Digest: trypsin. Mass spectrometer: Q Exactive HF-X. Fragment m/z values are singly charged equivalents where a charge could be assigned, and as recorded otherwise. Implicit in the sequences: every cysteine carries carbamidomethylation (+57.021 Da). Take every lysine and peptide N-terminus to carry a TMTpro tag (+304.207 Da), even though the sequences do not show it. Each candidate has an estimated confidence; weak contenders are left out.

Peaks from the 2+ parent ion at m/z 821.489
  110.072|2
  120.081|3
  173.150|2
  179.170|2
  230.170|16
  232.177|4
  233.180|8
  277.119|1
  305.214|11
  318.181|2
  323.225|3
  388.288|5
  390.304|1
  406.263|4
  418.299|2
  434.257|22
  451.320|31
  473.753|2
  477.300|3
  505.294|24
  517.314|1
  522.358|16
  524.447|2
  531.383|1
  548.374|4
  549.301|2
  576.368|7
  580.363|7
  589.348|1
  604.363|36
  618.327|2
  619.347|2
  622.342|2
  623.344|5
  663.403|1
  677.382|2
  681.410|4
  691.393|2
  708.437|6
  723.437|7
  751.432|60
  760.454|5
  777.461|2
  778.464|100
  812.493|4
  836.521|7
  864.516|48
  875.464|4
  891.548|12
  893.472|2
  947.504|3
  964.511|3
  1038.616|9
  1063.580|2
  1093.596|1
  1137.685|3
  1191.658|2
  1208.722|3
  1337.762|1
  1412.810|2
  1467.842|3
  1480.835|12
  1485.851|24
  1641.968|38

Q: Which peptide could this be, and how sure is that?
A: EAVFIPTEK - 0.99

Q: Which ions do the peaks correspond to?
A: immonium F 120.081, whole tag 305.214, internal AVF 318.181, a1 406.263, b1 434.257, y1 451.320, a2 477.300, b2 505.294, a3 576.368, y2 580.363, b3 604.363, y3-H2O 663.403, y3 681.410, a4 723.437, b4 751.432, y4-H2O 760.454, y4 778.464, a5 836.521, b5 864.516, y5 891.548, y6 1038.616, y7 1137.685, b8 1191.658, y8 1208.722, precursor 1641.968

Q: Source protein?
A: Peptide-N(4)-(N-acetyl-beta-glucosaminyl)asparagine amidase (NGLY1, A0A9F2QV16), residues 465 to 473.

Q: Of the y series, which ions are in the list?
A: y1, y2, y3, y4, y5, y6, y7 and y8.

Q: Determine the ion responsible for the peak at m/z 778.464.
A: At m/z 778.464: y4, corresponding to the last 4 residues (PTEK), charge 1+.